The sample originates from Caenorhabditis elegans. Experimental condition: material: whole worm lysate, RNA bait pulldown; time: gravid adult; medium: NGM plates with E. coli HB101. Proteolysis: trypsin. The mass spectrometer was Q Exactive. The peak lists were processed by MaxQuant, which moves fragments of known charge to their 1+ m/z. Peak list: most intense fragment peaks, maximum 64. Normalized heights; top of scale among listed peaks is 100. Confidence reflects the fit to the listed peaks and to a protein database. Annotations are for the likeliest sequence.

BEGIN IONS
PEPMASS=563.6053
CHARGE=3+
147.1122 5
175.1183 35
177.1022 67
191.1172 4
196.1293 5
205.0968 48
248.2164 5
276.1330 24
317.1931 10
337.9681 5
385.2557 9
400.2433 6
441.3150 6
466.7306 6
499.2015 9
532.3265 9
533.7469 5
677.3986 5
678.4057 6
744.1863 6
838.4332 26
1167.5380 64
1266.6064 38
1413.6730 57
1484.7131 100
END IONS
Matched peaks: y1 (175.1183) | y3 (317.1931) | y9^2+ (533.7469) | y10 (1167.5380) | y11 (1266.6064) | y12 (1413.6730) | y13 (1484.7131) | b2 (205.0968) | b3 (276.1330) | a2 (177.1022)
Best candidate: GFAFVTFESRDDAAR (confidence 0.99)
Calculated monoisotopic mass: 1687.7954 Da | Precursor error: -0.8 ppm | Bonds covered: 7 of 14 | Protein match: Eukaryotic translation initiation factor 3 subunit G (eif-3.G, Q19706) | Protein positions: 224-238 | Neutral mass: 1687.794 Da